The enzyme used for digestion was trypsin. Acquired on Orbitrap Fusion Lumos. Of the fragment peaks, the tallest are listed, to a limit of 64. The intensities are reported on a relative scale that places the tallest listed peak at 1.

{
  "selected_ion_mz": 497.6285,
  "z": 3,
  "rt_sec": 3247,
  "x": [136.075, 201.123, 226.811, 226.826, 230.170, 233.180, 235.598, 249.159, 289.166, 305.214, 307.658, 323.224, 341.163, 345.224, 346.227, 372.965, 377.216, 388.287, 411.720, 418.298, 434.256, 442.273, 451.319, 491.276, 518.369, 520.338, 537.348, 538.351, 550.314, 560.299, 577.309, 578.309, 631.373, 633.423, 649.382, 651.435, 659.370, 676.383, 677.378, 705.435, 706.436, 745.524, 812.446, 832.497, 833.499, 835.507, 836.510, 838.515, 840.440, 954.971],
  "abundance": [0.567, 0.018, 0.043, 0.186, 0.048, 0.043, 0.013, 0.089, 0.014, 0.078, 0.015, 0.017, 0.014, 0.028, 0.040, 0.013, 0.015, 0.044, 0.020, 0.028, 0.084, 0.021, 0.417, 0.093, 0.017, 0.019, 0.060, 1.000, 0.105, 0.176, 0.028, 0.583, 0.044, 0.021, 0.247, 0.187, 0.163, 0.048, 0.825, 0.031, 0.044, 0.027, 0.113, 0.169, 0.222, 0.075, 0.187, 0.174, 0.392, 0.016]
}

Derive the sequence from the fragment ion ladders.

In neutral form, the 3+ precursor at m/z 497.6285 has a mass of 1489.864 Da.

Stepping through the y ions from the C-terminus, beginning from water plus a proton (19.018):
y1 451.319: +432.301 = K(+304.21)
y2 538.351: +87.032 = S
y3 651.435: +113.084 = L/I
Interval from the last y ion to the full peptide (MH+): 839.44 = an open gap

Here is the b series, read from the N-terminus and starting from a proton (1.007):
b1 434.256: +433.249 = E with the terminal +304.21
b2 491.276: +57.020 = G
b3 578.309: +87.033 = S
b4 677.378: +99.069 = V
b5 840.440: +163.062 = Y
The gap from the last b ion to the whole peptide (MH+, less water) is 632.42, which corresponds to an open gap

The matching sequence is [+304.2071]-EGSVYISK[+304.2071], which has a calculated mass of 1489.864 Da. The ladders do not distinguish L from I.

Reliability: 99%
Fragment annotation: immonium Y = 136.075, internal-IS = 201.123, intact tag = 305.214, b1 = 434.256, y1 = 451.319, b2 = 491.276, y2-H2O = 520.338, y2 = 538.351, a3 = 550.314, b3-H2O = 560.299, b3 = 578.309, y3-H2O = 633.423, a4 = 649.382, y3 = 651.435, b4-H2O = 659.370, b4 = 677.378, a5 = 812.446, b5 = 840.440